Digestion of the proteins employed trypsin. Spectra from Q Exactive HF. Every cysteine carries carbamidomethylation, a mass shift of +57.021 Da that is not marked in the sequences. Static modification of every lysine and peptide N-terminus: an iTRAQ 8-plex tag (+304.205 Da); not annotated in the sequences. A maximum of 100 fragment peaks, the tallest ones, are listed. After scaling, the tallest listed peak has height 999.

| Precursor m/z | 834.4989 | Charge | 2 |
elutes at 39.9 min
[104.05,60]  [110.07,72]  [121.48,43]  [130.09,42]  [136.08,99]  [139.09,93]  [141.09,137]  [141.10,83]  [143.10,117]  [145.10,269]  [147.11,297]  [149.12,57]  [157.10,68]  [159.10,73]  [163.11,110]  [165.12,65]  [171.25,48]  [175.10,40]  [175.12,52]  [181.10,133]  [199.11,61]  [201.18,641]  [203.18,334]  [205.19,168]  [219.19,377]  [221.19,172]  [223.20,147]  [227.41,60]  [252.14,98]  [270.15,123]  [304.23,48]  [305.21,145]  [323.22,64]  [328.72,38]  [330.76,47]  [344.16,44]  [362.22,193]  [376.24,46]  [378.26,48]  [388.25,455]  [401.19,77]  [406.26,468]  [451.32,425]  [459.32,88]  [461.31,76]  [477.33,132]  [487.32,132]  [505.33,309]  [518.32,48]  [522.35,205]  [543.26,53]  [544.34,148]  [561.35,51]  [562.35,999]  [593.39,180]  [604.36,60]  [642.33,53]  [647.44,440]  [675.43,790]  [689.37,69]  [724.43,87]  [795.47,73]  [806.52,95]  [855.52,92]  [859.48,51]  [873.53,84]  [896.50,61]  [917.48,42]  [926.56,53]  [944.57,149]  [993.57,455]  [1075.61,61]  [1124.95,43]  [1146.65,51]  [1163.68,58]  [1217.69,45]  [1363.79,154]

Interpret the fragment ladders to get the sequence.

A precursor at m/z 834.4989 with charge 2+ means a neutral mass of 1666.983 Da.

The y-ion series, read from the C-terminus, with a start of 19.018 (water plus a proton):
y1 451.32: +432.30 = K(+304.21)
y2 522.35: +71.03 = A
y3 593.39: +71.04 = A
y4 724.43: +131.04 = M
y5 795.47: +71.04 = A
y7 993.57: +198.10 = a gap that may be P + T (this step gives no order)
y9 1163.68: +170.11 = a gap that may be A + V, or G + L/I (this step gives no order)
MH+ - last y ion: 504.31 = a gap that may be L/I + S, or T + V, after taking off the terminal +304.21 (this step gives no order)

Series: b; read from: N-terminus; start: a proton (1.007):
b1 406.26: +405.25 = T with the terminal +304.21
b2 505.33: +99.07 = V
b3 562.35: +57.02 = G
b4 675.43: +113.08 = L/I
b6 873.53: +198.10 = a gap that may be P + T (this step gives no order)
b7 944.57: +71.04 = A
b8 1075.61: +131.04 = M
b9 1146.65: +71.04 = A
b10 1217.69: +71.04 = A
(MH+ - H2O) less the final b ion: 432.29 = K(+304.21)

That gives TVGL<198.10>AMAAK; these steps do not settle the rest. L stands for leucine or isoleucine, which have the same mass.

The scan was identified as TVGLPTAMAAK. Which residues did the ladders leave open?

198.10 = PT (calculated 198.100)
Calculated mass 1666.990 Da; observed 1666.983 Da.

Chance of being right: 99%
What each peak is:
  104.05 Imm-M
  157.10 int. VG
  181.10 int. PT-H2O
  199.11 int. PT
  252.14 int. PTA-H2O
  270.15 int. PTA
  305.21 whole tag
  378.26 a1+
  401.19 int. PTAM
  406.26 b1+
  451.32 y1+
  477.33 a2+
  487.32 b2-H2O+
  505.33 b2+
  522.35 y2+
  544.34 b3-H2O+
  562.35 b3+
  593.39 y3+
  647.44 a4+
  675.43 b4+
  724.43 y4+
  795.47 y5+
  855.52 b6-H2O+
  873.53 b6+
  926.56 b7-H2O+
  944.57 b7+
  993.57 y7+
  1075.61 b8+
  1146.65 b9+
  1163.68 y9+
  1217.69 b10+